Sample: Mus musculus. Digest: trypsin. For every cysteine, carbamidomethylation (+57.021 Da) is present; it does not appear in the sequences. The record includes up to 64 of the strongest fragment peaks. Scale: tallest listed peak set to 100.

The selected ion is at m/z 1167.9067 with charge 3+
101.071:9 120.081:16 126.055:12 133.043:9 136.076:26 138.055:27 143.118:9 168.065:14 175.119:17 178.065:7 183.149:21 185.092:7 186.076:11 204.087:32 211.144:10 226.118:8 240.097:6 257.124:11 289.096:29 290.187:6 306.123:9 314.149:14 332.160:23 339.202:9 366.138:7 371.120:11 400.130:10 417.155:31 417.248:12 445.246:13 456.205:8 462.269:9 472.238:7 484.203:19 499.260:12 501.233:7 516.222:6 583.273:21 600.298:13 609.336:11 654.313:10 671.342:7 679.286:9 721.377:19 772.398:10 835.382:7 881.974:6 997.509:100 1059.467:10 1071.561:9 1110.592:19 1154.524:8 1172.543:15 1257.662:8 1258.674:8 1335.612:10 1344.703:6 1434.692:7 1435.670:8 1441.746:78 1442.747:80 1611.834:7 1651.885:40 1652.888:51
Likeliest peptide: QGSDLVAGDTDIYVCQQPLPSFLPQYFSSLR (99%)
PTMs: only the fixed ones
Elemental formula: C157H237N39O50S
Calculated mass: 3500.6922 Da
Cleavages seen: 17 of 30
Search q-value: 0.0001
Species: Mus musculus
Precursor neutral mass: 3500.698 Da
Peak labels:
  101.071 a1
  120.081 immonium F
  133.043 immonium C(cam)
  136.076 immonium Y
  175.119 y1
  183.149 internal PL-CO
  185.092 internal PS
  211.144 internal PL
  226.118 internal QP
  257.124 internal QQ
  289.096 internal CQ
  314.149 internal PSF-H2O
  332.160 internal PSF
  339.202 internal QPL
  371.120 b4-NH3
  417.155 internal CQQ
  445.246 y4-NH3
  462.269 y4
  484.203 b5-NH3
  499.260 y8++
  501.233 b5
  516.222 internal VCQQ
  583.273 b6-NH3
  600.298 b6
  609.336 y5
  654.313 b7-NH3
  671.342 b7
  721.377 y12++
  772.398 y6
  881.974 y15-NH3++
  997.509 y8
  1059.467 b11
  1110.592 y9
  1154.524 b12-H2O
  1172.543 b12
  1257.662 y10
  1258.674 y10 M+1
  1335.612 b13
  1344.703 y11
  1434.692 b14
  1441.746 y12
  1442.747 y12 M+1
  1651.885 y14
  1652.888 y14 M+1